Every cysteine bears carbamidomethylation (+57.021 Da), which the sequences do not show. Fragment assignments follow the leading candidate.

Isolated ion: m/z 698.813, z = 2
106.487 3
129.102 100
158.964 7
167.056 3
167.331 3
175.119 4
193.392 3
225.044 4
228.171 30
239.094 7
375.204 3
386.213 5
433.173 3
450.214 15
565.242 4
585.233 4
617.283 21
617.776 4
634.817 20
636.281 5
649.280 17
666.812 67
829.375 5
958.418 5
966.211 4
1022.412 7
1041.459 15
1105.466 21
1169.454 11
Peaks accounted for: 175.119 is y1; 450.214 is y3; 565.242 is y4; 636.281 is y5; 1022.412 is y8; 1169.454 is y9; 585.233 is y9(2+); 649.280 is y10(2+); 228.171 is b2; 375.204 is b3; 386.213 is y3-64; 829.375 is y7-64; 958.418 is y8-64; 1105.466 is y9-64; 617.283 is y10-64(2+); 666.812 is prec-64(2+)
What it could be:
* VKM(+15.99)EEQADQM(+15.99)R (99%)
PTMs: oxidation on M3 and oxidation on M10 | Elemental formula: C54H93N17O22S2 | Share of listed intensity explained: 56% | Cleavages seen: 7 of 10 | Protein: Apolipoprotein E (NOP53, A0ABI7Y5R7) | Position in protein: 461-471 | Species: Felis catus | Order not fixed by the main ion series: E4-Q6, Q9-M10

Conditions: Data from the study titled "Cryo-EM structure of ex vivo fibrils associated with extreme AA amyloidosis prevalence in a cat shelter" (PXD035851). The specimen is from Felis catus. Sample conditions: strain: domestic short hair; material: kidney; health: AA amyloidosis with renal failure; setting: animal shelter. Digested with trypsin. The mass spectrometer used was Q Exactive, with HCD as the fragmentation method.